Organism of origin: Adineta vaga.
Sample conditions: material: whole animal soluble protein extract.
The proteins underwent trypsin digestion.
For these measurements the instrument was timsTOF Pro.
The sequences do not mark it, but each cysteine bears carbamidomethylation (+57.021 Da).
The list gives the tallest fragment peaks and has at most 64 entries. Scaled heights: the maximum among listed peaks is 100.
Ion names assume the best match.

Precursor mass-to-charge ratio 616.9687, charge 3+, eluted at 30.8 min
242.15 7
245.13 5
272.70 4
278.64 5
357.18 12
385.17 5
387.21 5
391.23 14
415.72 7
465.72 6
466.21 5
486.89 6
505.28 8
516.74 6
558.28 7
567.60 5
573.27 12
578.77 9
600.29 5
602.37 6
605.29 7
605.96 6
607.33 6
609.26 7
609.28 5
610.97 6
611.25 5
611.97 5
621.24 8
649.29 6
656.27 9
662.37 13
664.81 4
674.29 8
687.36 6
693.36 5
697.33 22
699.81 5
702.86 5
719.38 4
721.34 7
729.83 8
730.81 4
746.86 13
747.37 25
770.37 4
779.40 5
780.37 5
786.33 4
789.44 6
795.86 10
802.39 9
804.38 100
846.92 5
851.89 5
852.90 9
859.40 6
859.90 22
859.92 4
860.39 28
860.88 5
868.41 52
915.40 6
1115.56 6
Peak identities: 391.23 [y3], 505.28 [y4], 693.36 [y6], 415.72 [y7(2+)], 1115.56 [y9], 558.28 [y9(2+)], 697.33 [y11(2+)], 746.86 [y12(2+)], 804.38 [y13(2+)], 868.41 [y14(2+)], 242.15 [b2], 357.18 [b3], 578.77 [b9(2+)], 729.83 [b12(2+)], 851.89 [b14(2+)], 795.86 [y13-NH3(2+)], 859.40 [y14-H2O(2+)], 859.90 [y14-NH3(2+)], 245.13 [int. PF], 860.39 [y14-NH3(2+) isotope]
Call: IQDVYDREHSTNPFK
Confidence: confident
Modified residues: none | Monoisotopic mass: 1847.8802 Da | Intensity explained: 55% | Bonds covered: 10 of 14 | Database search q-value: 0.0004 | Measured neutral mass: 1847.884 Da